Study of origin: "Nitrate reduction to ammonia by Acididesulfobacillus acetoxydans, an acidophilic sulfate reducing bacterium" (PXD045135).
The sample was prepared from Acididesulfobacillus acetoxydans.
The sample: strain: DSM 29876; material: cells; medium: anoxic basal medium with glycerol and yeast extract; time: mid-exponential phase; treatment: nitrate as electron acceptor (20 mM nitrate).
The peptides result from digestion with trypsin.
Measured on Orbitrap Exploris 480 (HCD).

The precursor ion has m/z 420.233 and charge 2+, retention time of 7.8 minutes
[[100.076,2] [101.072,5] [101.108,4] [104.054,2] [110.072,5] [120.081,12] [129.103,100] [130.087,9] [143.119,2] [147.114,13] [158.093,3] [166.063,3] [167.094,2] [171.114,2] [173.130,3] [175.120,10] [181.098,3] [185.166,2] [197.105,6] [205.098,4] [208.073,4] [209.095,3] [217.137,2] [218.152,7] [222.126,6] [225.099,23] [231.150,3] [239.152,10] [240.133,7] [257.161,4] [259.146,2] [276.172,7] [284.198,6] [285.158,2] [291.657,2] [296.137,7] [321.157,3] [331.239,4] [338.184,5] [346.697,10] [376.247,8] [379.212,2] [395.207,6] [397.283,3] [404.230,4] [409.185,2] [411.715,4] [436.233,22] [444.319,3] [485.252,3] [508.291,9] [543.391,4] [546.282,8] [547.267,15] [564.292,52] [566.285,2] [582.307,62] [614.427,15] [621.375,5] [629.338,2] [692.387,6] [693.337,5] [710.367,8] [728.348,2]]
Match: FKQGFGR
Probability: 0.99
Elemental formula: C39H58N12O9 | Intensity explained: 30% | Cleavages seen: 5 of 6 | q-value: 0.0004 | Taxon: Acididesulfobacillus acetoxydans | Neutral mass: 838.451 Da | Stretches of unproven order: F5-G6
Peak assignments:
[[100.076,2](unassigned) [101.072,5](imm Q) [101.108,4](imm K) [104.054,2](unassigned) [110.072,5](unassigned) [120.081,12](imm F) [129.103,100](unassigned) [130.087,9](unassigned) [143.119,2](unassigned) [147.114,13](unassigned) [158.093,3](y1-NH3) [166.063,3](unassigned) [167.094,2](unassigned) [171.114,2](unassigned) [173.130,3](unassigned) [175.120,10](y1) [181.098,3](unassigned) [185.166,2](unassigned) [197.105,6](unassigned) [205.098,4](unassigned) [208.073,4](unassigned) [209.095,3](unassigned) [217.137,2](unassigned) [218.152,7](unassigned) [222.126,6](b4-H2O(2+)) [225.099,23](unassigned) [231.150,3](unassigned) [239.152,10](unassigned) [240.133,7](unassigned) [257.161,4](unassigned) [259.146,2](b2-NH3) [276.172,7](b2) [284.198,6](unassigned) [285.158,2](unassigned) [291.657,2](unassigned) [296.137,7](unassigned) [321.157,3](unassigned) [331.239,4](unassigned) [338.184,5](y6-NH3(2+)) [346.697,10](y6(2+)) [376.247,8](unassigned) [379.212,2](y3) [395.207,6](unassigned) [397.283,3](unassigned) [404.230,4](b3) [409.185,2](unassigned) [411.715,4](parent-NH3(2+)) [436.233,22](y4) [444.319,3](unassigned) [485.252,3](unassigned) [508.291,9](unassigned) [543.391,4](unassigned) [546.282,8](unassigned) [547.267,15](y5-NH3) [564.292,52](y5) [566.285,2](unassigned) [582.307,62](unassigned) [614.427,15](unassigned) [621.375,5](unassigned) [629.338,2](unassigned) [692.387,6](y6) [693.337,5](unassigned) [710.367,8](unassigned) [728.348,2](unassigned)]
Probable co-eluting peptide: SHAVLLAK [z=2] - 147.114 -> y1; 218.152 -> y2; 225.099 -> b2; 296.137 -> b3; 331.239 -> y3; 395.207 -> b4; 444.319 -> y4; 508.291 -> b5; 543.391 -> y5; 614.427 -> y6; 621.375 -> b6